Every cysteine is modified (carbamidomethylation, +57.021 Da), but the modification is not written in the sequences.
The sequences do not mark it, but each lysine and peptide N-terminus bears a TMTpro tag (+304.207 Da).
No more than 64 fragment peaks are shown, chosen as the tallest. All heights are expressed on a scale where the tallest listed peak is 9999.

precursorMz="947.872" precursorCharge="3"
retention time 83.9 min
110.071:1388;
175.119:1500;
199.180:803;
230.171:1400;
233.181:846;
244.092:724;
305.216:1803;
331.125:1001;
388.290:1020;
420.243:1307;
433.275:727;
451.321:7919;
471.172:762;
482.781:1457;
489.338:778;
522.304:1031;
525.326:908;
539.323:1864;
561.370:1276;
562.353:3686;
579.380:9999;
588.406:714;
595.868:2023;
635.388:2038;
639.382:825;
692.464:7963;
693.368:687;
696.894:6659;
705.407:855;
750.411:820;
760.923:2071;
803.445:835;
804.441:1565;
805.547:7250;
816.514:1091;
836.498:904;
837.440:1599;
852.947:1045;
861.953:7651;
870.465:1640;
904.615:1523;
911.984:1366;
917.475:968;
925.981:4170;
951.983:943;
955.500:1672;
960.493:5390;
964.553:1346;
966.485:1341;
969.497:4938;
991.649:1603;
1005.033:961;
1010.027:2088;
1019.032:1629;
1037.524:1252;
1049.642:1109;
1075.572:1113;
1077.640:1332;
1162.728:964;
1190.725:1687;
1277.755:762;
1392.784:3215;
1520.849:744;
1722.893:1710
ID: DRFIQLLSDQSDQSVLIQK (confident, 99%)
Molecular formula: C113[13C]14H211N29[15N]4O39 | Monoisotopic mass: 2840.5893 Da | Explained intensity: 79% | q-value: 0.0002 | Protein: Importin-7 (IPO7, O95373) | Protein positions: 183-201 | Neutral mass: 2840.594 Da | Order not fixed by the main ion series: R2-I4
Assigned peaks:
579.380 y2
692.464 y3
451.321 y1
861.953 b12^2
805.547 y4
696.894 b9^2
960.493 b14-H2O^2
969.497 b14^2
925.981 b13^2
562.353 y2-NH3
1392.784 b9
1010.027 b15-H2O^2
760.923 b10^2
595.868 b7^2
539.323 b6^2
305.216 cleaved tag
1722.893 b12
1190.725 b7
1019.032 b15^2
991.649 y6
804.441 b11^2
904.615 y5
482.781 b5^2
964.553 b5
1077.640 b6
420.243 b1
561.370 y2-H2O
1075.572 b16^2
1049.642 a6
852.947 b12-H2O^2
331.125 SDQ internal
917.475 b13-NH3^2
1162.728 a7
836.498 b4
705.407 b3-H2O
639.382 b8^2
1277.755 b8
1520.849 b10
244.092 DQ internal

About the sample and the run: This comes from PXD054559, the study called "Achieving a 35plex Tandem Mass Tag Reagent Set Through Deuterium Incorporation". Species sampled: Homo sapiens. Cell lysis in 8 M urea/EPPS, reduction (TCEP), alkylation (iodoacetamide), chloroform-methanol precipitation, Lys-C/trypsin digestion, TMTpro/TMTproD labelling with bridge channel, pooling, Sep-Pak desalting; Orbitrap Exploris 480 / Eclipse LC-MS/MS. The protein sample was treated with trypsin for digestion. Fragmented using HCD.